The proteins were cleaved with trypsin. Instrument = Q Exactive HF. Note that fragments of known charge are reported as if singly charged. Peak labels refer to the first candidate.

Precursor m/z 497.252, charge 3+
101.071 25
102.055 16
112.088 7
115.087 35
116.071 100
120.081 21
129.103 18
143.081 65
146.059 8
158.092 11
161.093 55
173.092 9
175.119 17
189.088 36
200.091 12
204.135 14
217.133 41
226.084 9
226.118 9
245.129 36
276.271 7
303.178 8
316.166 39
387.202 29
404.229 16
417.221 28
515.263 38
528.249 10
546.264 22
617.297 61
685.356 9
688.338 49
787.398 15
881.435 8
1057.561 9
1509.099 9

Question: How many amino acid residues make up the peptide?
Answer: 15 residues in total.

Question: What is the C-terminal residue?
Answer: Arginine (R)

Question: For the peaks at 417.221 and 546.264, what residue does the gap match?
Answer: Gap: 129.043 | Match: glutamate (E) | Residue mass: 129.043

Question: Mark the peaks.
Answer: y1 +R at 175.119, y3 +AG at 303.178, y4 +N at 417.221, y5 +E at 546.264, y6 +A at 617.297, y7 +A at 688.338, y8 +V at 787.398, b2 +ST at 189.088, y1-NH3 at 158.092, y5-H2O at 528.249, a2 at 161.093, int(PFA) at 316.166, int(PFAA) at 387.202, int(PFAAQ) at 515.263, imm Q at 101.071, imm E at 102.055, imm R-NH3 at 112.088, imm F at 120.081

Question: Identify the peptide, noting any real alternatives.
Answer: STPFAAQVAAENAGR
Confidence: very high

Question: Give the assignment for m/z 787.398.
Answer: Identity of m/z 787.398: y8 - the last 8 residues (VAAENAGR), charge 1+.

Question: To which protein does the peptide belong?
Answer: Small ribosomal subunit protein uS11 (rpsK, Q0K643), residues 61 to 75.

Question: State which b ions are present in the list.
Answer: b2.